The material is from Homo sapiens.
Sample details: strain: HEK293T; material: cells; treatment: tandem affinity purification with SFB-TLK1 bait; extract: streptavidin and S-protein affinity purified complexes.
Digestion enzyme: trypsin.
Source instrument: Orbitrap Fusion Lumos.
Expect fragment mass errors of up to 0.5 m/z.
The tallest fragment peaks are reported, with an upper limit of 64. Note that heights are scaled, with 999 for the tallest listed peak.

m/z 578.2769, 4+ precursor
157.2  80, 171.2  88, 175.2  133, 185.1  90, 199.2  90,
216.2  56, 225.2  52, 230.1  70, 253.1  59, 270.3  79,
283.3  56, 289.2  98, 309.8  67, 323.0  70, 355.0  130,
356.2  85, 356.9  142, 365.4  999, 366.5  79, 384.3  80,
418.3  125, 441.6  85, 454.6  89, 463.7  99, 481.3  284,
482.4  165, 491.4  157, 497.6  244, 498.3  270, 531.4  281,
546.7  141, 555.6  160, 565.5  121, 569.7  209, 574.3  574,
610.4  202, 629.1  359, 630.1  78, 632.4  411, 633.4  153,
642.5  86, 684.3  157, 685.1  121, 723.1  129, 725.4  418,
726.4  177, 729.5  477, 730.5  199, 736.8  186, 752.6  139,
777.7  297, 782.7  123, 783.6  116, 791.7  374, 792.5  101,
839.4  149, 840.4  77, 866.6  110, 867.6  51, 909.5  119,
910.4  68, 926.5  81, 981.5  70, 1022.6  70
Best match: RINN[Ammonia-loss]EDNSQFKDHPTLNER
ID confidence: toss-up, 50%
Alternative assignments: RIN[Ammonia-loss]NEDNSQFKDHPTLNER (long shot, 15%)
Positional isomers that this scan does not fully resolve.
Precursor neutral mass: 2309.078 Da
Annotated peaks (top candidate): 175.2 is y(1); 418.3 is y(3); 531.4 is y(4); 632.4 is y(5); 729.5 is y(6); 365.4 is y(6) 2+; 866.6 is y(7); 981.5 is y(8); 555.6 is y(9) 2+; 629.1 is y(10) 2+; 736.8 is y(12) 2+; 270.3 is b(2); 384.3 is b(3); 481.3 is b(4); 610.4 is b(5); 725.4 is b(6); 839.4 is b(7); 926.5 is b(8); 463.7 is b(8) 2+; 723.1 is b(12) 2+; 791.7 is b(13) 2+; 157.2 is y(1)-H2O; 253.1 is b(2)-NH3; 909.5 is b(8)-NH3; 491.4 is y(8) 2+ or y(12) 3+; 633.4 is y(5) isotope; 726.4 is b(6) isotope; 730.5 is y(6) isotope; 840.4 is b(7) isotope; 867.6 is y(7) isotope; 910.4 is b(8)-NH3 isotope